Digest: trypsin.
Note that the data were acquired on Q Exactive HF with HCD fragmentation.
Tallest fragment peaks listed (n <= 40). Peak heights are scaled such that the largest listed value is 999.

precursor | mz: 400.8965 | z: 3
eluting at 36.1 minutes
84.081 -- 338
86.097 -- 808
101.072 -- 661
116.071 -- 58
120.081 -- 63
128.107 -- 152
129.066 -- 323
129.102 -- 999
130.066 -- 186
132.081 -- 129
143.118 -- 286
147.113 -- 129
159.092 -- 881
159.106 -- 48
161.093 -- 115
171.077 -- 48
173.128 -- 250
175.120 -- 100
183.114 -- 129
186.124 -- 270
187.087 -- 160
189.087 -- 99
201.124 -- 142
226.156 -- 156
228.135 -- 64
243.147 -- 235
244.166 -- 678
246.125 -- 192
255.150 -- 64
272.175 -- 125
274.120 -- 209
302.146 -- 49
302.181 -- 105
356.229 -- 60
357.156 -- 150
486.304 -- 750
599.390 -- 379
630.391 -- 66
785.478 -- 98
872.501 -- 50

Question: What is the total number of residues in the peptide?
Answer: 12 residues in total.

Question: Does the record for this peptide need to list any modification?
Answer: No modifications to list.

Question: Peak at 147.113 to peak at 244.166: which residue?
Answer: Gap 97.053: proline (P), residue mass 97.053.

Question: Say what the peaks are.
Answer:
ion	m/z
imm(K-17)	84.08
imm(L/I)	86.10
a2	101.07
b2	129.07
y1-18	129.10
y1	147.11
imm(W)	159.09
TS-28 internal	161.09
TS-18 internal	171.08
VT-28 internal	173.13
VT-18 internal	183.11
GK internal	186.12
TS internal	189.09
VT internal	201.12
y2-18	226.16
b3	228.14
GGK internal	243.15
y2	244.17
SW-28 internal	246.13
SW internal	274.12
LGGK internal	356.23
y5	486.30
y6	599.39
y7	785.48
y8	872.50

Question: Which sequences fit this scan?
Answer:
1) GAVTSWLGGKPK [99%]

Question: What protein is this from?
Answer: Low-temperature-induced 65 kDa protein (LTI65, Q04980), residues 565 to 576; it is shared, with other genes numbering 2.

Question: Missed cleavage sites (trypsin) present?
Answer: Missed sites: 0.